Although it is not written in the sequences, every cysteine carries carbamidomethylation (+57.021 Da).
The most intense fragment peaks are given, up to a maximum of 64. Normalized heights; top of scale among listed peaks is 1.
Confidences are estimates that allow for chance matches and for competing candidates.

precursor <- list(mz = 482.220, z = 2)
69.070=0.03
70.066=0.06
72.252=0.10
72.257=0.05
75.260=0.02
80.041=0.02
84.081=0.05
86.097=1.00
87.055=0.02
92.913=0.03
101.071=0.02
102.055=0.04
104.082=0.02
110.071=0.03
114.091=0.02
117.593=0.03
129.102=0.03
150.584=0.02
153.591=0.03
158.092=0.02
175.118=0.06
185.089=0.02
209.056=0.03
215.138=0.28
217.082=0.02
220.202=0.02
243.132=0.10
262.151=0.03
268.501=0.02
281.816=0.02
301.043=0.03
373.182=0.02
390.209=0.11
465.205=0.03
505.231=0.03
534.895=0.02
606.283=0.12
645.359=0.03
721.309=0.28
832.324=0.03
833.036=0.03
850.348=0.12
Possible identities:
1) IEDTDQSR 99%
Modified residues: none
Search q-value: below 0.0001
Protein's organism: Nitrospira moscoviensis
Precursor neutral mass: 962.425 Da
Stretches of unproven order: none
Fragment ions:
86.097  imm. L/I
101.071  imm. Q
102.055  imm. E
158.092  y(1)-NH3
175.118  y(1)
215.138  a(2)
217.082  internal DT
243.132  b(2)
262.151  y(2)
373.182  y(3)-NH3
390.209  y(3)
505.231  y(4)
606.283  y(5)
721.309  y(6)
850.348  y(7)

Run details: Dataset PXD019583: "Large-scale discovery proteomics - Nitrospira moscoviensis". Source species: Nitrospira moscoviensis. Sample details: run type: fraction series; strain: M-1; genome: NZ_CP011801.1; material: cells; medium: NOB mineral salts medium with nitrite; setting: membrane bioreactor, steady state; extract: soluble protein fraction, high pH reversed-phase fractionated; fraction: high pH fraction 8. The digesting enzyme was trypsin. The measurements were made on Q Exactive.